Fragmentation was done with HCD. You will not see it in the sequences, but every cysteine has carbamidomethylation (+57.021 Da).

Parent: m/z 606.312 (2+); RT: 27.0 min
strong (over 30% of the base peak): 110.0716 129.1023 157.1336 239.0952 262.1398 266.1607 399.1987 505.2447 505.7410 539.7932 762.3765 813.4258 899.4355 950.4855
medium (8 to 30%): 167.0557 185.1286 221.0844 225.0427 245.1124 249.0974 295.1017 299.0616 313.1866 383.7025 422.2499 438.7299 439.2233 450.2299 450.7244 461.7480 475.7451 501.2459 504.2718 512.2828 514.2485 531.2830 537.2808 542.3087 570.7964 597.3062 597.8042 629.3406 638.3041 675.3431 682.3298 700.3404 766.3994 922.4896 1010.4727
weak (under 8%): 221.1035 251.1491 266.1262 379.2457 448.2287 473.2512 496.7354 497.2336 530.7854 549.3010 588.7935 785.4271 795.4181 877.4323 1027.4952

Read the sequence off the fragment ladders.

Precursor m/z 606.312, charge 2+, neutral mass 1210.609 Da.

y ladder as read from the C-terminus, with water plus a proton (19.018) as the base:
y2 262.1398: +243.1220 = possibly D + K, or R + S
y3 399.1987: +137.0589 = H
y4 512.2828: +113.0841 = L/I
y5 675.3431: +163.0603 = Y
y6 762.3765: +87.0334 = S
y7 899.4355: +137.0590 = H
y8 1027.4952: +128.0597 = Q
What is left from the last y ion to MH+: 184.12 = possibly A + L/I

Starting from a proton (1.007), the b series reads from the N-terminus:
b2 185.1286: +184.1213 = possibly A + L/I
b3 313.1866: +128.0580 = Q
b5 537.2808: +224.0942 = possibly H + S
b6 700.3404: +163.0596 = Y
b7 813.4258: +113.0854 = L/I
b8 950.4855: +137.0597 = H
Mass difference, last b ion to MH+ minus H2O: 243.12 = possibly D + K, or G + W, or R + S

Combined: <gap 184.1213>QHSYLH<gap 243.1220>. These steps give only the mass of each gap. Each L may be isoleucine.

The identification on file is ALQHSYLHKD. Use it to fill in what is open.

184.1213: AL, 184.121 by calculation
243.1220: KD, 243.122 by calculation
Its calculated mass is 1210.609 Da, and the precursor gives 1210.609.

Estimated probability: 0.99
Assignments: imm(H) 110.0716, a2 157.1336, b2 185.1286, y2-NH3 245.1124, int LH 251.1491, y2 262.1398, int QH 266.1262, int HK 266.1607, b3 313.1866, int LHK 379.2457, y3 399.1987, b8++ 475.7451, int HSYL 501.2459, y8-H2O++ 505.2447, y8-NH3++ 505.7410, y4 512.2828, y8++ 514.2485, b9-H2O++ 530.7854, b9-NH3++ 531.2830, b5 537.2808, b9++ 539.7932, int YLHK 542.3087, y9++ 570.7964, precursor-H2O++ 597.3062, precursor-NH3++ 597.8042, y5 675.3431, b6-H2O 682.3298, b6 700.3404, y6 762.3765, a7 785.4271, b7-H2O 795.4181, b7 813.4258, y7 899.4355, a8 922.4896, b8 950.4855, y8-NH3 1010.4727, y8 1027.4952